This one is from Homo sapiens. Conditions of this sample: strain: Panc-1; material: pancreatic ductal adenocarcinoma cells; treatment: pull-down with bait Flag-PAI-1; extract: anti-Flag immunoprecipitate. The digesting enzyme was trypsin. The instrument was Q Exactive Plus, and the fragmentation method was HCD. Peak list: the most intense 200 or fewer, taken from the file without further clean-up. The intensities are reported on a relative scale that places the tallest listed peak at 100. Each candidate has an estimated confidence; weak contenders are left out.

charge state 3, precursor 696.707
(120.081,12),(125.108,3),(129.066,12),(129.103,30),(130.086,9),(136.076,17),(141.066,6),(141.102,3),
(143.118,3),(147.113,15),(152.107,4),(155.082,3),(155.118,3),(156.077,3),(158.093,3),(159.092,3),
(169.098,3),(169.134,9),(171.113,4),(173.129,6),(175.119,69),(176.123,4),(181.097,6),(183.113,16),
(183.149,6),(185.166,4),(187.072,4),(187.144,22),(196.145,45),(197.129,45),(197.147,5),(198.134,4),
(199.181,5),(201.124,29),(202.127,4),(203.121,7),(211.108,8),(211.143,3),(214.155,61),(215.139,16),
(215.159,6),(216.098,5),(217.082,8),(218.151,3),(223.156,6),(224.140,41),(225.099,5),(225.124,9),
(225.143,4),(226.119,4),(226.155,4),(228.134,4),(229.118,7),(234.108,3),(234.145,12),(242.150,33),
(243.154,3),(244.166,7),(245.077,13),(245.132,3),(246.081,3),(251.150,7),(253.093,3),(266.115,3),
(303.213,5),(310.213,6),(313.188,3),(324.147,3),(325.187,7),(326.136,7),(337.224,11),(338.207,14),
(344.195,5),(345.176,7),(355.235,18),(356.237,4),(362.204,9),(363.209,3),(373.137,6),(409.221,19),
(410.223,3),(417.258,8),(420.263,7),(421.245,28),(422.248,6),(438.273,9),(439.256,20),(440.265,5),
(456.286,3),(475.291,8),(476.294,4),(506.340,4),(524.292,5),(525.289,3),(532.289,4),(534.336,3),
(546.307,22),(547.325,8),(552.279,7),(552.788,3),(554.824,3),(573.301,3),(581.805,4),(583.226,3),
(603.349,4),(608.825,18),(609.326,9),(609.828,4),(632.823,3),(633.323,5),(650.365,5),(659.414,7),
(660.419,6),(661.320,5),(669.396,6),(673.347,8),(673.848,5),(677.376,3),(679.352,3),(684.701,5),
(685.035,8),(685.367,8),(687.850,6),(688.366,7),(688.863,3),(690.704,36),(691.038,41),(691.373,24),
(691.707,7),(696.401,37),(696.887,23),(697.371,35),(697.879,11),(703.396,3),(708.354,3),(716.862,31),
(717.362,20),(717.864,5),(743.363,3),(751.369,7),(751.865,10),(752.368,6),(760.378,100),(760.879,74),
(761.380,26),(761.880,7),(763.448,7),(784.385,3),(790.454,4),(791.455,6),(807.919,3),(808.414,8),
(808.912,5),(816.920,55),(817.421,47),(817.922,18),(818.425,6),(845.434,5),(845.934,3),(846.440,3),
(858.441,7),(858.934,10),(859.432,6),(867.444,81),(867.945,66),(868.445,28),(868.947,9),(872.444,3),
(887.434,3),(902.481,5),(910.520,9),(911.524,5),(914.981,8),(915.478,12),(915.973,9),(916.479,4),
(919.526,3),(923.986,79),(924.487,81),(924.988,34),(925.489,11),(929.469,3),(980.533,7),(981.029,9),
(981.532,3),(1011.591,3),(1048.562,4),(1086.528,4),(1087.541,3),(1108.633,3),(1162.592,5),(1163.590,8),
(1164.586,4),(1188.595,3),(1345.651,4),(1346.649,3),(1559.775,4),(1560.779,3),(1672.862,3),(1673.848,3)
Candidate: QLLTLSSELSQARDENKR (confidence 0.99)
Modifications: none | Chemical formula: C86H150N28O32 | Theoretical neutral mass: 2087.0971 Da | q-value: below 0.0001 | Protein: Ezrin (EZR, P15311) | Taxon: Homo sapiens | Neutral mass: 2087.099 Da | Residues whose order the peaks leave open: S10-A12, R13-E15
Assigned peaks: 158.09 [y1-NH3], 173.13 [int LS-CO], 175.12 [y1], 176.12 [y1 isotope], 183.11 [int LS-H2O], 187.14 [int LT-CO], 197.13 [int LT-H2O], 198.13 [int LT-H2O isotope], 201.12 [int LS], 202.13 [int LS isotope], 214.16 [a2], 215.14 [int LT], 215.16 [a2 isotope], 216.10 [int SQ], 217.08 [int SE], 224.14 [b2-H2O], 225.12 [b2-NH3], 225.14 [b2-H2O isotope], 242.15 [b2], 243.15 [b2 isotope], 245.08 [int DE], 246.08 [int DE isotope], 303.21 [y2], 337.22 [b3-H2O], 338.21 [b3-NH3], 355.24 [b3], 356.24 [b3 isotope], 409.22 [y6++], 417.26 [y3], 438.27 [b4-H2O], 439.26 [b4-NH3], 456.29 [b4], 552.28 [y9++], 608.83 [y10++], 609.33 [y10++ isotope], 609.83 [y10++ 2nd isotope], 673.35 [y11++], 673.85 [y11++ isotope], 690.70 [precursor-H2O+++], 691.04 [precursor-H2O+++ isotope], 691.37 [precursor-H2O+++ 2nd isotope], 691.71 [precursor-H2O+++ 3rd isotope], 708.35 [y12-NH3++], 716.86 [y12++], 717.36 [y12++ isotope], 717.86 [y12++ 2nd isotope], 751.37 [y13-H2O++], 751.87 [y13-NH3++], 752.37 [y13-NH3++ isotope], 760.38 [y13++], 760.88 [y13++ isotope], 761.38 [y13++ 2nd isotope], 761.88 [y13++ 3rd isotope], 807.92 [y14-H2O++], 808.41 [y14-NH3++], 808.91 [y14-NH3++ isotope], 816.92 [y14++], 817.42 [y14++ isotope], 817.92 [y14++ 2nd isotope], 818.43 [y14++ 3rd isotope], 858.44 [y15-H2O++], 858.93 [y15-NH3++], 859.43 [y15-NH3++ isotope], 867.44 [y15++], 867.95 [y15++ isotope], 868.45 [y15++ 2nd isotope], 868.95 [y15++ 3rd isotope], 914.98 [y16-H2O++], 915.48 [y16-NH3++], 915.97 [y16-NH3++ isotope], 916.48 [y16-NH3++ 2nd isotope], 923.99 [y16++], 924.49 [y16++ isotope], 924.99 [y16++ 2nd isotope], 925.49 [y16++ 3rd isotope], 980.53 [y17++], 981.03 [y17++ isotope], 981.53 [y17++ 2nd isotope], 1086.53 [y9-NH3]
Likely interfering peptide: EVDEQMLAIQSK (2+, m/z 695.85): 147.11 [y1], 229.12 [b2], 234.15 [y2], 362.20 [y3], 475.29 [y4], 659.41 [y6], 790.45 [y7]